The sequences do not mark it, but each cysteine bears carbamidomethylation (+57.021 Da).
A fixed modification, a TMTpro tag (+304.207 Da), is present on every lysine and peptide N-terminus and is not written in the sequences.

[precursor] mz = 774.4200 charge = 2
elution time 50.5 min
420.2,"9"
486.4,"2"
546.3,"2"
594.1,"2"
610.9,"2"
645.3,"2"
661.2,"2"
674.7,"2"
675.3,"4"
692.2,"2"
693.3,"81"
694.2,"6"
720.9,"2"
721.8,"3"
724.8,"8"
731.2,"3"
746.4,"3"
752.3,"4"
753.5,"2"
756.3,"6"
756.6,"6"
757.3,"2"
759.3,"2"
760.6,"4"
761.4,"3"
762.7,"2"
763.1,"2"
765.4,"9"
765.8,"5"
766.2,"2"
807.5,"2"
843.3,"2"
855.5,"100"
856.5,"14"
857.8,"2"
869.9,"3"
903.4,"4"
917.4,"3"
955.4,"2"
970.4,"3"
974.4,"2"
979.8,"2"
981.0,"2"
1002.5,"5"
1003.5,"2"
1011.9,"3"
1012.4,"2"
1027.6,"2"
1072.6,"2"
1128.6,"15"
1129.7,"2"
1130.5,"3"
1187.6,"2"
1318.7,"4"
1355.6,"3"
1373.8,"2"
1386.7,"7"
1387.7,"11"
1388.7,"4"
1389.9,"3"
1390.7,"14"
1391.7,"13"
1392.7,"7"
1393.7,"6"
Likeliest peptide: DTGDPIVQGSVR
Chance of being right: 99%
Mods: only the fixed ones
Elemental formula: C59[13C]7H111N17[15N]2O23
Theoretical neutral mass: 1546.8276 Da
Source protein: Transcriptional regulator, TetR family (KY5_6076, A0A291QHZ1)
Residues: 95-106
Organism: Streptomyces formicae
Residues the ladder does not order: P5-I6, S10-V11
Annotation: [(546.3, "y5"), (645.3, "y6"), (855.5, "y8"), (970.4, "y9"), (1027.6, "y10"), (1128.6, "y11"), (420.2, "b1"), (693.3, "b4"), (903.4, "b6"), (1002.5, "b7"), (1130.5, "b8"), (1187.6, "b9"), (1373.8, "b11"), (675.3, "b4-H2O"), (1355.6, "b11-H2O"), (765.4, "p-H2O^2"), (694.2, "b4+i"), (856.5, "y8+i"), (1003.5, "b7+i"), (1129.7, "y11+i")]

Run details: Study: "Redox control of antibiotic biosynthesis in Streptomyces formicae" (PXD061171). Sampled organism(s): Streptomyces formicae. Conditions of this sample: material: whole-cell biomass; medium: SFM agar; time: 5 days growth. Enzyme: trypsin. MS/MS on Orbitrap Eclipse, fragmentation by CID. Low-resolution MS/MS; allow 0.5 m/z on fragment masses.